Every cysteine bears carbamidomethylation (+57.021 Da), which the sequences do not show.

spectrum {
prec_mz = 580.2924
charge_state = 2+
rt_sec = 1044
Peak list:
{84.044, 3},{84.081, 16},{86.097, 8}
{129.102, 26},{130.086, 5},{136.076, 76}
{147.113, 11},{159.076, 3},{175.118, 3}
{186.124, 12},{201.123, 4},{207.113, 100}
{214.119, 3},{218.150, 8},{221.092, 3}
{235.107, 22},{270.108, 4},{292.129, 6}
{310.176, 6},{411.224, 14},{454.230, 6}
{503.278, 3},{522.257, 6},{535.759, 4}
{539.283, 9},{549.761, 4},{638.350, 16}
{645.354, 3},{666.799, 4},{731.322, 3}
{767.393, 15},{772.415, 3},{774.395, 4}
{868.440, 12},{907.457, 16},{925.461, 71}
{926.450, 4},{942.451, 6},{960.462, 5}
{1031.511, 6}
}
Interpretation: AYGTEVQTYK
Posterior probability: 0.90
Elemental formula: C52H78N12O18
Calculated mass: 1158.5557 Da
Mass error: +12.5 ppm
Share of listed intensity explained: 84%
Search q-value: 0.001
Protein: fructose-2,6-bisphosphate 2-phosphatase (SMACR_08713, A0A8S8ZIY7)
Organism: Sordaria macrospora
Measured neutral mass: 1158.570 Da
Labelled peaks: 147.11 is y1, 310.18 is y2, 411.22 is y3, 539.28 is y4, 638.35 is y5, 767.39 is y6, 868.44 is y7, 925.46 is y8, 235.11 is b2, 292.13 is b3, 129.10 is y1-18, 130.09 is y1-17, 522.26 is y4-17, 907.46 is y8-18, 454.23 is y8-18^2, 535.76 is y9-18^2, 207.11 is a2, 159.08 is int. GT, 221.09 is int. YG, 84.04 is Imm-E-18, 84.08 is Imm-K-17, 136.08 is Imm-Y

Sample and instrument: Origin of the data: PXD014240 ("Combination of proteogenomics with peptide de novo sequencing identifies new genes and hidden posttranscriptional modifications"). The sample was obtained from Sordaria macrospora. Recorded for this sample: strain: R19027 (wild type); genotype: wild type; genome: PRJNA391581; material: mycelium; time: 7 days; medium: BMM liquid medium; method: trypsin digestion, pH 8. The peptides come from proteins digested with trypsin.